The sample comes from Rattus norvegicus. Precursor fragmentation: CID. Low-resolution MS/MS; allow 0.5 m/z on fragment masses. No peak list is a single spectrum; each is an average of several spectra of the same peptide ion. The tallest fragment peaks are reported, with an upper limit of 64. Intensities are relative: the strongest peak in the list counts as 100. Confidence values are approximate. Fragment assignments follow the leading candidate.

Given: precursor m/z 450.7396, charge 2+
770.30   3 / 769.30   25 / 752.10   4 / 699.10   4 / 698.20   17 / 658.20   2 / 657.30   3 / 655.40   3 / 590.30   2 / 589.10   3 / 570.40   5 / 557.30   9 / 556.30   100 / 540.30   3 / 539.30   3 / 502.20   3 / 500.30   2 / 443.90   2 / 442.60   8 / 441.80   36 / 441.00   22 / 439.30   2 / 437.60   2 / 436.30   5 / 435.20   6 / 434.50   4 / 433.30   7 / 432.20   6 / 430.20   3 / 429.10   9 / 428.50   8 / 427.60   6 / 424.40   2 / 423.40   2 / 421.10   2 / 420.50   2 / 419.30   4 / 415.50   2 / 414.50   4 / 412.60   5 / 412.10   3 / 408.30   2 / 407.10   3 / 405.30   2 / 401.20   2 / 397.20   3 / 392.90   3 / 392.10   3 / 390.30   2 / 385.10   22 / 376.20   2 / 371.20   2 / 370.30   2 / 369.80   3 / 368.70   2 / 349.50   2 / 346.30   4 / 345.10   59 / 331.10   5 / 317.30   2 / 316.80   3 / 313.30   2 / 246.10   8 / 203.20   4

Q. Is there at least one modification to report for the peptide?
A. No, there is none to report.

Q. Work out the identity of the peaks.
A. y3 (331.10) | y6 (556.30) | y8 (698.20) | y9 (769.30) | y9(2+) (385.10) | b4 (345.10) | y6-NH3 (539.30) | a3 (246.10) | precursor-H2O(2+) (441.80) | y6 13C (557.30) | y8 13C (699.10) | y9 13C (770.30)

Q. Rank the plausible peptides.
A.
#1 MAAAPAGVGR [0.95]

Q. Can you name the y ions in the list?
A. y3, y6, y8 and y9.